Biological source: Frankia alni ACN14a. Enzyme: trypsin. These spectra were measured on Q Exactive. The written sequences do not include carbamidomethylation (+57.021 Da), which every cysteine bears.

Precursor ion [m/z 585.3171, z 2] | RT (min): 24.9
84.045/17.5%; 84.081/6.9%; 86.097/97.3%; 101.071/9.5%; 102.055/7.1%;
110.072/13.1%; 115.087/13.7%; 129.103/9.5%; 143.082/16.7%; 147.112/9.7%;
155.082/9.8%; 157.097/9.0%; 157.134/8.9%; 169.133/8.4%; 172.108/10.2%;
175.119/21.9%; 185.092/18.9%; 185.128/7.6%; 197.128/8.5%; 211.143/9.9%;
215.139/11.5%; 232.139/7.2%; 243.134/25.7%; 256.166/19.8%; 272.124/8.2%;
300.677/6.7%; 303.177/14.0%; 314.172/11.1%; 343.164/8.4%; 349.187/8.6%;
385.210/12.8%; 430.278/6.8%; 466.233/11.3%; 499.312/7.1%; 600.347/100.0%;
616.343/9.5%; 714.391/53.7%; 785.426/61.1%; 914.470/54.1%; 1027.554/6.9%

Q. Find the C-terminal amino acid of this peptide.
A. The residue is arginine (R).

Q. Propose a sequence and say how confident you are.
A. AAIEANPTVAGR, 0.99

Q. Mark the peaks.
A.
- imm(E-H2O), 84.05
- imm(L/I), 86.10
- imm(E), 102.06
- a2, 115.09
- b2, 143.08
- int AI-CO, 157.13
- y1, 175.12
- int AI, 185.13
- int IE-CO, 215.14
- y2, 232.14
- int IE, 243.13
- b3, 256.17
- y6 2+, 300.68
- y3, 303.18
- int AIE, 314.17
- y7-NH3 2+, 349.19
- b4, 385.21
- y6, 600.35
- y7, 714.39
- y8, 785.43
- y9, 914.47
- y10, 1027.55

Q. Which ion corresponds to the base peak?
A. m/z 600.347 = y6; the last 6 residues (PTVAGR), charge 1+.

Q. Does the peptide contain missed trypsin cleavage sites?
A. Zero missed sites.